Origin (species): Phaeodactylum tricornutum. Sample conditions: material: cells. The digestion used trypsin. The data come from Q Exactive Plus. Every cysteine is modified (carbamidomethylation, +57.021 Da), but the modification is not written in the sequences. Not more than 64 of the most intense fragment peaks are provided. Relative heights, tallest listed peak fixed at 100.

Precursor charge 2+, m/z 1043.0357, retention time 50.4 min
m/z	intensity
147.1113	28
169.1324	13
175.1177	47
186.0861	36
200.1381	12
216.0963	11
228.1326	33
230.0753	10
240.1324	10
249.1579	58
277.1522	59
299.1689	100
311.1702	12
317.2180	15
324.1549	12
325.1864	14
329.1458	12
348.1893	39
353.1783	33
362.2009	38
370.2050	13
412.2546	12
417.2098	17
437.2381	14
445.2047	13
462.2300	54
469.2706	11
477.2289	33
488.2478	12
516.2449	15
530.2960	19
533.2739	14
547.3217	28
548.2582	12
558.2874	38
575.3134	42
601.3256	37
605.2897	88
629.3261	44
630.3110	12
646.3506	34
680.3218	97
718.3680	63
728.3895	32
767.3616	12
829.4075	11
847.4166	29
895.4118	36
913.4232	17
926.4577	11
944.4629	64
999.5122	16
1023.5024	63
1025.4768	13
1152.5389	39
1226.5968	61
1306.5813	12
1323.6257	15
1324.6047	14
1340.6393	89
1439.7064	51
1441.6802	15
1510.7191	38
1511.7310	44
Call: YLANLAVNGQPPELGADSQK
Conf.: firm
Mods: none
Error: +1.4 ppm
Explained intensity: 73%
Backbone bonds with an ion: 15 of 19
Protein: pyruvate carboxylase (PYC2, B7GA98)
Species: Phaeodactylum tricornutum
Neutral mass: 2084.057 Da
Residues whose order the peaks leave open: Y1-L2, G9-P11, S18-Q19
Matched peaks: 147.1113 y1; 186.0861 internal AN; 200.1381 internal NL-CO; 216.0963 internal SQ; 228.1326 internal NL; 249.1579 a2; 277.1522 b2; 299.1689 internal LAN; 324.1549 internal PPE; 348.1893 b3; 362.2009 y3; 370.2050 internal ANLA; 412.2546 internal LANL; 437.2381 internal PPEL; 445.2047 b4-NH3; 462.2300 b4; 477.2289 y4; 547.3217 a5; 548.2582 y5; 558.2874 b5-NH3; 575.3134 b5; 605.2897 y6; 629.3261 b6-NH3; 646.3506 b6; 718.3680 y7; 728.3895 b7-NH3; 829.4075 y8-H2O; 847.4166 y8; 926.4577 y9-H2O; 944.4629 y9; 1023.5024 y10-H2O; 1152.5389 y11-NH3; 1226.5968 y12; 1323.6257 y13-NH3; 1340.6393 y13; 1439.7064 y14; 1510.7191 y15; 1511.7310 y15 isotope